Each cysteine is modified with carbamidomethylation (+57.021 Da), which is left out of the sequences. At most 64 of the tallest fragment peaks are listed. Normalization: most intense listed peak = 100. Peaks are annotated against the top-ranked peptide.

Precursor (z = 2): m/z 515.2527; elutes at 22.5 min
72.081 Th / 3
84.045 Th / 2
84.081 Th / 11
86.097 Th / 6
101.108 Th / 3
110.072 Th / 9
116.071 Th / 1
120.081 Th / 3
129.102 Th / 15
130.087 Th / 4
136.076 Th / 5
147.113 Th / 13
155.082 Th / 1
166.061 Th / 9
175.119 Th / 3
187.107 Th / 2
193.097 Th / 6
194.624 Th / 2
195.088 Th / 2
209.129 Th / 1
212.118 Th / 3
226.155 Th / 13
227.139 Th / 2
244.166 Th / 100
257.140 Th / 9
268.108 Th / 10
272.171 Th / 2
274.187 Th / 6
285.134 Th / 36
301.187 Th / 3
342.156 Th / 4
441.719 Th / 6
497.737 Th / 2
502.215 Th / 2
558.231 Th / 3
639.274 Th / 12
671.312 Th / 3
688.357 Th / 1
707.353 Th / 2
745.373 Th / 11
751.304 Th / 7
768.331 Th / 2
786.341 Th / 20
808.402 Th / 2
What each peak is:
y1 +K: 147.113
y2 +P: 244.166
y6: 688.357
y7 +G: 745.373
y8++ +H: 441.719
b2 +FH: 285.134
b3 +G: 342.156
b5 +SE: 558.231
b6 +L: 671.312
b7 +D: 786.341
y1-H2O: 129.102
y1-NH3: 130.087
y2-H2O: 226.155
y2-NH3: 227.139
b7-H2O: 768.331
a2: 257.140
int HG: 195.088
imm(E-H2O): 84.045
imm(K-NH3): 84.081
imm(L/I): 86.097
imm(K): 101.108
imm(H): 110.072
imm(F): 120.081
First choice: FHGSELDPK
Certainty: 0.99
Other contenders: nothing close
Theoretical neutral mass: 1028.4927 Da | Error: -1.8 ppm | Matched intensity: 77% | Cleavages seen: 7 of 8

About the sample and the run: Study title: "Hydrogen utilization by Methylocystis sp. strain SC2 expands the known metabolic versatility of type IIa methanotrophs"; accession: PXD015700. Material from Methylocystis hydrogenophila was analysed. Sample details: strain: SC2; material: cells. For digestion, trypsin was used. The instrument in this experiment was Q Exactive.